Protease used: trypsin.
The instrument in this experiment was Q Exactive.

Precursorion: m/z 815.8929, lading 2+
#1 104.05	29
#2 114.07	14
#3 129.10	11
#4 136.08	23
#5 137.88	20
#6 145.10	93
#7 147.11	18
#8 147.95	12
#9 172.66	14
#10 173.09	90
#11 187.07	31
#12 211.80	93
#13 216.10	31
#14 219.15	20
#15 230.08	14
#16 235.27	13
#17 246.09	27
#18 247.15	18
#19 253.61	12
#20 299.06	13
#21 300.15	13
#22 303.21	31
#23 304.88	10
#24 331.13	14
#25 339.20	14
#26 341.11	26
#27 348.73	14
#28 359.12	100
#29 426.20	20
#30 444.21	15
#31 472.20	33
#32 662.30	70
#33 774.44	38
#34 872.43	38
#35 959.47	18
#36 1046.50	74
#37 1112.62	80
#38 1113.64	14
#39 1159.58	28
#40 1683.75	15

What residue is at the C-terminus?
That is lysine (K).

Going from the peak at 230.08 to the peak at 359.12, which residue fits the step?
The gap is 129.04, which matches glutamate (E), residue mass 129.04.

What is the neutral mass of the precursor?
With 1.00728 as the proton mass, (m/z − 1.00728) × 2 = 1629.771 Da.

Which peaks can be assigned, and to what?
147.11 y1 +K; 662.30 y6; 872.43 y8 +PI; 959.47 y9 +S; 1046.50 y10 +S; 1159.58 y11 +I; 230.08 b3 +DGG; 359.12 b4 +E; 472.20 b5 +I; 129.10 y1-H2O; 341.11 b4-H2O; 300.15 internal GEI

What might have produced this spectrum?
DGGEIISSPIPDSESK 0.99

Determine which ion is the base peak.
The identity of the m/z 359.12 peak is b4: the first 4 residues (DGGE), charge 1+.

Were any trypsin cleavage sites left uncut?
The peptide contains none.

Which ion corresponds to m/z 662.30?
The ion y6 gives the peak at m/z 662.30; it corresponds to the last 6 residues (PDSESK), charge 1+.

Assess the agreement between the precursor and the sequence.
The theoretical m/z is 815.8940, which gives an error of -1.3 ppm.